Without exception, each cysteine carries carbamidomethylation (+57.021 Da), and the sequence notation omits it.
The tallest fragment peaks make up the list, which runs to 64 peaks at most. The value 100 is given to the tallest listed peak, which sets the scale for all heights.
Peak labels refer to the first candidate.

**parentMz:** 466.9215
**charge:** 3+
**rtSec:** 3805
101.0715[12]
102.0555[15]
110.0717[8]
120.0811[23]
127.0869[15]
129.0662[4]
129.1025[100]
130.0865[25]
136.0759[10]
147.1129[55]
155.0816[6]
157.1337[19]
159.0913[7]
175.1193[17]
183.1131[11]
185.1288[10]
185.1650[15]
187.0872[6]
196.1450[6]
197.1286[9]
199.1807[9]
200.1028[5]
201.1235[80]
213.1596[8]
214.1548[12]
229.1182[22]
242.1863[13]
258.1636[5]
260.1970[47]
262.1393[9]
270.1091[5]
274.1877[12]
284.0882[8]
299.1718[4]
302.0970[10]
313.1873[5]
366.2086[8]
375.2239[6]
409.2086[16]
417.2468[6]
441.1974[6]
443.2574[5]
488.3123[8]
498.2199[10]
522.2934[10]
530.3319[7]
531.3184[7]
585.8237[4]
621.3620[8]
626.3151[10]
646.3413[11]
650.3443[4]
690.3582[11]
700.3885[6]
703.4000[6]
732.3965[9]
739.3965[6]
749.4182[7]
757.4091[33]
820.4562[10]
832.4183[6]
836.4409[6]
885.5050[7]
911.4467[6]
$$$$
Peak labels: 102.0555 imm E, 129.1025 y1-H2O+, 130.0865 y1-NH3+, 147.1129 y1+, 201.1235 a2+, 229.1182 b2+, 242.1863 y2-H2O+, 260.1970 y2+, 270.1091 int. GPD, 284.0882 int. EGD-H2O, 302.0970 int. EGD, 375.2239 y3+, 441.1974 int. PDID, 443.2574 y8++, 488.3123 y4+, 585.8237 y11++, 650.3443 y12++, 700.3885 y6+, 739.3965 y7-H2O+, 757.4091 y7+, 885.5050 y8+, 911.4467 b9+
First choice: VEGDLKGPDIDIK
Chance of being right: 95%
Modifications: none; Elemental formula: C61H103N15O22; Matched intensity: 54%; Bonds covered: 9 of 12; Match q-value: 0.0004; From protein: AHNAK nucleoprotein (Ahnak, E9Q616); Location: 1343-1355; Organism: Mus musculus; Precursor neutral mass: 1397.743 Da; Order not shown by the fragments: G3-L5, P8-D9

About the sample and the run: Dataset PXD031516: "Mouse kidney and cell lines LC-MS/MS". Taxon: Mus musculus. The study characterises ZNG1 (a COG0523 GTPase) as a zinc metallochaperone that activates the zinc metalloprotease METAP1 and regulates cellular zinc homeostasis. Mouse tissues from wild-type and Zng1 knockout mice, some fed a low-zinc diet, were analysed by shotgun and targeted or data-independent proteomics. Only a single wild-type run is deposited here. Experimental condition: genotype: wild type. Enzyme used for proteolysis: trypsin. Fragmentation | HCD.